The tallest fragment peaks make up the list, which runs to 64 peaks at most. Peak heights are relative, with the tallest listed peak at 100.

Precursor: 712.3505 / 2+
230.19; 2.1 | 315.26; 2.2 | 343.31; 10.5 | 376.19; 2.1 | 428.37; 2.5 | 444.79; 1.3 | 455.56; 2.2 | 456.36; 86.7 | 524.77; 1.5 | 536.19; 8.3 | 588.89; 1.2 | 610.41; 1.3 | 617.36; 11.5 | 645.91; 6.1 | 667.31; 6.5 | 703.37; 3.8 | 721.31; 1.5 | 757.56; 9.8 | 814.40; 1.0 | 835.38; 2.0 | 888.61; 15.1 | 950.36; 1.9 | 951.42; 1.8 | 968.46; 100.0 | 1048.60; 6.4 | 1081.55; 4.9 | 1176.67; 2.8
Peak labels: 376.19 y4 | 536.19 y5 | 667.31 y6 | 968.46 y9 | 1081.55 y10 | 343.31 b1 | 456.36 b2 | 610.41 b4 | 757.56 b5 | 888.61 b6 | 1048.60 b7 | 1176.67 b8 | 230.19 y3-H2O | 950.36 y9-H2O | 315.26 a1 | 428.37 a2 | 703.37 precursor-H2O(2+)
Putative peptide: [TMT6plex]-IIPGFMC[Carbamidomethyl]QGGD, probability 99%
Mods: a TMT 6/10/11-plex tag on the N-terminus and carbamidomethylation on C7 | Backbone bonds with an ion: 7 of 10 | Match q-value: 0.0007 | Order taken from the database: P3-G4, G9-D11

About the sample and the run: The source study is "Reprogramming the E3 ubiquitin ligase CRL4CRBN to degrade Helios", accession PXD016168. Sample species: Homo sapiens. The sample: run type: fraction series; strain: Jurkat; material: cells; health: T-cell acute lymphoblastic leukemia cell line; time: 4 hours; tmt channels: vehicle (DMSO) x3, ALV1 1 µM, ALV2 1 µM; fraction: 15. Proteolytic enzyme: trypsin. Mass spectrometer: Orbitrap Fusion Lumos. Fragmentation method: CID. Fragments were measured at unit resolution, so match them within 0.5 m/z.